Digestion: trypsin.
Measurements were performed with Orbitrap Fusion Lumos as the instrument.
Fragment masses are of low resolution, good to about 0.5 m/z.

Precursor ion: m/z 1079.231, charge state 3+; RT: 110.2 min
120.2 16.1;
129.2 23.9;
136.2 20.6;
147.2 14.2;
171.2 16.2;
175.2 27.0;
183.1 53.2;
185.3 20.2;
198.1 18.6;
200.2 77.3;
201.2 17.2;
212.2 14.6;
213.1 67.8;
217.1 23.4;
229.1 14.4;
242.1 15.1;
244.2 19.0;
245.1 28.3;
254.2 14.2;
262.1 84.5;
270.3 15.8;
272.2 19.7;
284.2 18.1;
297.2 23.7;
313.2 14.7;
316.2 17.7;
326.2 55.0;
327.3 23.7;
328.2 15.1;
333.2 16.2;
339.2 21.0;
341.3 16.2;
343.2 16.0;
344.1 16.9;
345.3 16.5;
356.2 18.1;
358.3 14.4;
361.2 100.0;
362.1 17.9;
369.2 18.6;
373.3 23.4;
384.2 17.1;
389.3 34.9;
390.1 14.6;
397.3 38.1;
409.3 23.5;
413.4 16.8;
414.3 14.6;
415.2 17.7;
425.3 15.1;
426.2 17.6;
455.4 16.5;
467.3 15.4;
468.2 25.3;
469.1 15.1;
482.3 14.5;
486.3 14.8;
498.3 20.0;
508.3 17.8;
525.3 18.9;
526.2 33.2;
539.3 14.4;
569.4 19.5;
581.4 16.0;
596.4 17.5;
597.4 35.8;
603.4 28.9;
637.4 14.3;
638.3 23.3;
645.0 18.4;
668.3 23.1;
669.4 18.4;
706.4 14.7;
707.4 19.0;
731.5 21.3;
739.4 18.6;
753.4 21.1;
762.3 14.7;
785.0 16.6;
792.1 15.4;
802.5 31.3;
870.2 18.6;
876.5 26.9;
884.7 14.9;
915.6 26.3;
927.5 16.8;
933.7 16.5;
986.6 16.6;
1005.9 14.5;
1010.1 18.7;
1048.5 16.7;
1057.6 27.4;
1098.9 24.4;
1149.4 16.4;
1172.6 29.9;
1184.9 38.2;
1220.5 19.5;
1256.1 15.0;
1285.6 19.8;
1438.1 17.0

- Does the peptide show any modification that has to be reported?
  The answer is no.

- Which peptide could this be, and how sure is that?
  AQPDLAEAAATTTENPLQKIDAALAQVDTLR 99%

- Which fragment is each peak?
  y1+ 175.2, y3+ 389.3, y5+ 603.4, y6+ 731.5, y7+ 802.5, y8+ 915.6, y9+ 986.6, y10+ 1057.6, y11+ 1172.6, y16++ 876.5, y17++ 933.7, y22++ 1184.9, b2+ 200.2, b3+ 297.2, b5+ 525.3, b6+ 596.4, y2-H2O+ 270.3, y4-H2O+ 486.3, b2-NH3+ 183.1, b5-NH3+ 508.3, a4+ 384.2, b7-H2O+ or y13++ 707.4

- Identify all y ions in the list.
  y1, y3, y5, y6, y7, y8, y9, y10, y11, y16, y17 and y22.

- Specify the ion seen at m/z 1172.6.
  You are looking at y11+ at m/z 1172.6, which corresponds to the last 11 residues (DAALAQVDTLR), charge 1+.